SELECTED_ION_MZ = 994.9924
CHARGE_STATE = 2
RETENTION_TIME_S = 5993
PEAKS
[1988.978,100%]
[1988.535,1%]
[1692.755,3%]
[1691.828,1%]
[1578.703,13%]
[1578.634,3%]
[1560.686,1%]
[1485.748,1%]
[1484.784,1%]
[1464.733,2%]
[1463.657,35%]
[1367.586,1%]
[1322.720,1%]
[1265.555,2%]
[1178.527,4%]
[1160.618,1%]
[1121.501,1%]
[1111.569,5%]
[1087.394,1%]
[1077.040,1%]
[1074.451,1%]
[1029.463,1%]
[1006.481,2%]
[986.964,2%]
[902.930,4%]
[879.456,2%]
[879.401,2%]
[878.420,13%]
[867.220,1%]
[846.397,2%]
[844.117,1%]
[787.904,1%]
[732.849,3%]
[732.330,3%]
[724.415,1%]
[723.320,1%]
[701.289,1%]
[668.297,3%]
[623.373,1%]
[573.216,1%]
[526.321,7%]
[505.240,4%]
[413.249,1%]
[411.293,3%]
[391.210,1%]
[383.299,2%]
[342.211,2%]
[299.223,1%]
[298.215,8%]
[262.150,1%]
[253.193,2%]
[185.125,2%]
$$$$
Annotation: b(2) = 185.125, b(3) = 298.215, a(4) = 383.299, b(4) = 411.293, b(5) = 526.321, b(6) = 623.373, y(5) = 668.297, y(13)-H2O++ = 723.320, b(7) = 724.415, y(13)++ = 732.330, y(15)++ = 846.397, y(7) = 878.420, y(16)++ = 902.930, y(8) = 1006.481, b(11) = 1111.569, y(9) = 1121.501, y(10) = 1178.527, y(11) = 1265.555, y(13) = 1463.657, b(14) = 1484.784, y(14)-H2O = 1560.686, y(14) = 1578.703, prec = 1988.978
Peptide candidates:
  LAIIDPTSGDQPLYNEDK	99%
Mods: none; Molecular formula: C87H137N21O32; Monoisotopic mass: 1987.9739 Da; Matched intensity: 82%; Cleavages seen: 12 of 17; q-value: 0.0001; Stretches of unproven order: L1-A2, P12-L13, N15-K18

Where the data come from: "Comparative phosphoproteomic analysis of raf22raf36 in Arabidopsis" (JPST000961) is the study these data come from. The sample is from Arabidopsis thaliana. For digestion, trypsin was used. The experiment used TripleTOF 5600 as its mass spectrometer.